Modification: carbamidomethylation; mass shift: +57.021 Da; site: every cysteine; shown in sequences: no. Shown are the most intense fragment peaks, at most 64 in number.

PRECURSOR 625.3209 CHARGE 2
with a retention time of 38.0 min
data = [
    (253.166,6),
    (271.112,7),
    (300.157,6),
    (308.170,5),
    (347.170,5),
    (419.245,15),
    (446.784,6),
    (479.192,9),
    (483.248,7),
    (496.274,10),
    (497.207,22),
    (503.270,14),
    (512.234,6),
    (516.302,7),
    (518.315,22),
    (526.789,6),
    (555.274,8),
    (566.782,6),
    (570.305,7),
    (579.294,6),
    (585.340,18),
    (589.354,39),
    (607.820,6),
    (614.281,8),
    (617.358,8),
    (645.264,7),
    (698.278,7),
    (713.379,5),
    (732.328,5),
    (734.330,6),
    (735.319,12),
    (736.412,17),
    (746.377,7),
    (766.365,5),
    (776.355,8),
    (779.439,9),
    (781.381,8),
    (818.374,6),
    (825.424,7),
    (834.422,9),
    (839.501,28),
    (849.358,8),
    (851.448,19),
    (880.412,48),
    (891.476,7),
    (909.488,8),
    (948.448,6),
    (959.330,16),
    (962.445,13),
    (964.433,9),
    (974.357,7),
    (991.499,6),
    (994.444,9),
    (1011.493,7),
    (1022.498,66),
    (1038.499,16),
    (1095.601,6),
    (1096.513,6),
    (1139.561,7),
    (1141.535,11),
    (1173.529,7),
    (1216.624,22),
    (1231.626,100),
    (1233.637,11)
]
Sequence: QVGNDFAVIMR
Estimated confidence: 99%
Modified residues: none
Chemical formula: C54H88N16O16S
Calculated mass: 1248.6285 Da
Precursor mass error: -1.0 ppm
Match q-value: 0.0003
Protein's organism: Flavobacterium johnsoniae
Observed mass: 1248.627 Da
Peak annotations: y9 = 1022.498, y5 = 589.354, y4 = 518.315, b5-NH3 = 497.207, y7 = 851.448, y6 = 736.412, y3 = 419.245, y7-NH3 = 834.422, y8²⁺ = 483.248, y8-NH3 = 948.448, b7 = 732.328

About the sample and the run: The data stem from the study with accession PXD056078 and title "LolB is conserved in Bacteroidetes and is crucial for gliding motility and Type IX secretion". This one is from Flavobacterium johnsoniae. The proteins were cleaved with trypsin. Measured on timsTOF Pro.